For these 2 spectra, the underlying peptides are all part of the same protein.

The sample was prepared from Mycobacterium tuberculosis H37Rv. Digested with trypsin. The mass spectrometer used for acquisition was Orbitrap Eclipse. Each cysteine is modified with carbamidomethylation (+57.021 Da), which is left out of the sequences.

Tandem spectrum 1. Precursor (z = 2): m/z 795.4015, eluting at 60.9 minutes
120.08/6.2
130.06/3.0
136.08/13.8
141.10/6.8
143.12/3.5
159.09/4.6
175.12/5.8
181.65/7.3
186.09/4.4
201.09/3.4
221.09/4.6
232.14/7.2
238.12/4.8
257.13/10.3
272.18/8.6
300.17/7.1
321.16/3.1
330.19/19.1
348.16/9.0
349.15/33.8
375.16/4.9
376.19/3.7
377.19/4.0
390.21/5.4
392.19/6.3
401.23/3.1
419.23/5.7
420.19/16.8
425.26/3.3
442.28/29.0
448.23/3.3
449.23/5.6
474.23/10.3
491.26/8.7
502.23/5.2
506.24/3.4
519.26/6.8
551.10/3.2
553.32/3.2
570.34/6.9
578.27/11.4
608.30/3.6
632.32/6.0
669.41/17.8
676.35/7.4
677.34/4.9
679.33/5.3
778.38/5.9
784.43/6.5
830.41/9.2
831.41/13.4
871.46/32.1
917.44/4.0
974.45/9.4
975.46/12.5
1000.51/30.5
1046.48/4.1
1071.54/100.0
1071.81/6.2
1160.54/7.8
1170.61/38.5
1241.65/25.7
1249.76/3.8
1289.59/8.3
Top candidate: YGQAVAESDVQPLGR
Confidence: high
Also possible: nothing close
Peak identities:
m/z 175.12: y1 +R
m/z 232.14: y2 +G
m/z 442.28: y4 +PL
m/z 570.34: y5 +Q
m/z 669.41: y6 +V
m/z 784.43: y7 +D
m/z 871.46: y8 +S
m/z 1000.51: y9 +E
m/z 1071.54: y10 +A
m/z 1170.61: y11 +V
m/z 1241.65: y12 +A
m/z 221.09: b2 +YG
m/z 349.15: b3 +Q
m/z 420.19: b4 +A
m/z 519.26: b5 +V
m/z 425.26: y4-NH3
m/z 676.35: y13-H2O 2+
m/z 502.23: b5-NH3
m/z 321.16: a3
m/z 392.19: a4
m/z 491.26: a5
m/z 186.09: int(GQ)
m/z 201.09: int(AE)
m/z 257.13: int(GQA)
m/z 136.08: Y immonium

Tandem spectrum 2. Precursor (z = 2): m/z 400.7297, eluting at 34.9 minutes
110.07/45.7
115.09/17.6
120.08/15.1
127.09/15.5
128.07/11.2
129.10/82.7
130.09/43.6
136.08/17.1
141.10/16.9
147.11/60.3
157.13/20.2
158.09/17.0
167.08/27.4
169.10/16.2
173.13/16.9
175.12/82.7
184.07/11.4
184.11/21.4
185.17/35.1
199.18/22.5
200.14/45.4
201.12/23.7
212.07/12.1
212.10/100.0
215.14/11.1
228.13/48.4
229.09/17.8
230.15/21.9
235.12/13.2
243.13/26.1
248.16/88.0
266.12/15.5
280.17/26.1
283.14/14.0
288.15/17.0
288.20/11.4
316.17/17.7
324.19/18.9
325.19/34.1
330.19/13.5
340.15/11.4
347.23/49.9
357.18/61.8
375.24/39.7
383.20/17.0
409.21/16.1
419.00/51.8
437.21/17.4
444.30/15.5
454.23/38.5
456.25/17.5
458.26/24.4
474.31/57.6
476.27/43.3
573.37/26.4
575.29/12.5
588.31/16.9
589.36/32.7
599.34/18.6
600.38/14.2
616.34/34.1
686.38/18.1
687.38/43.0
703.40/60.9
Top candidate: PNIEVTK
Confidence: high
Also possible: nothing close
Peak identities:
m/z 147.11: y1 +K
m/z 248.16: y2 +T
m/z 347.23: y3 +V
m/z 476.27: y4 +E
m/z 589.36: y5 +I
m/z 703.40: y6 +N
m/z 212.10: b2 +PN
m/z 325.19: b3 +I
m/z 454.23: b4 +E
m/z 129.10: y1-H2O
m/z 130.09: y1-NH3
m/z 230.15: y2-H2O
m/z 458.26: y4-H2O
m/z 686.38: y6-NH3
m/z 437.21: b4-NH3
m/z 184.11: a2
m/z 357.18: int(NIE)
m/z 456.25: int(NIEV)

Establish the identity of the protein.
Trigger factor (tig, P9WG55).

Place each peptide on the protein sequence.
YGQAVAESDVQPLGR (76-90), PNIEVTK (91-97).

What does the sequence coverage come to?
Coverage = 22/466 residues = 5%.